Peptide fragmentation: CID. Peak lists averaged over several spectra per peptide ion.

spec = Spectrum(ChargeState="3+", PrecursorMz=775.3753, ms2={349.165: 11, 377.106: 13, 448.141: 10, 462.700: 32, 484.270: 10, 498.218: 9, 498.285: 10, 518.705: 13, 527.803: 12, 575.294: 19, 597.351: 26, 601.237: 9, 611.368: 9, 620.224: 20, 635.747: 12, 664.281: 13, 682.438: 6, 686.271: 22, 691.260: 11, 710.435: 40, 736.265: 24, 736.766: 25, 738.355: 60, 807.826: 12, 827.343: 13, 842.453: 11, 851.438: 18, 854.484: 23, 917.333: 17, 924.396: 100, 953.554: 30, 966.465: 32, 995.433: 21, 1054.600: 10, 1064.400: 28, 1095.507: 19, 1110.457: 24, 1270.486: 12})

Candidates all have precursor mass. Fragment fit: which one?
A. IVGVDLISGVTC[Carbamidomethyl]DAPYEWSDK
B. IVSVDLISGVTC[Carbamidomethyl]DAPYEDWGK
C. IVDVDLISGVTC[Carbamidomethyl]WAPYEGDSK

Answer: A (IVGVDLISGVTC[Carbamidomethyl]DAPYEWSDK). Matched b and y ions: 18 for A, 0 for B and 1 for C.

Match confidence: confident
Fragment ions:
mz,ion
349.165,y3 +SDK
664.281,y5 +EW
827.343,y6 +Y
924.396,y7 +P
462.700,y7 2+
995.433,y8 +A
498.218,y8 2+
1110.457,y9 +D
1270.486,y10 +C[Carbamidomethyl]
635.747,y10 2+
686.271,y11 2+ +T
807.826,y14 2+ +SGV
484.270,b5
597.351,b6 +L
710.435,b7 +I
854.484,b9 +SG
953.554,b10 +V
1054.600,b11 +T
682.438,a7
377.106,internal-TC[Carbamidomethyl]D
448.141,internal-TC[Carbamidomethyl]DA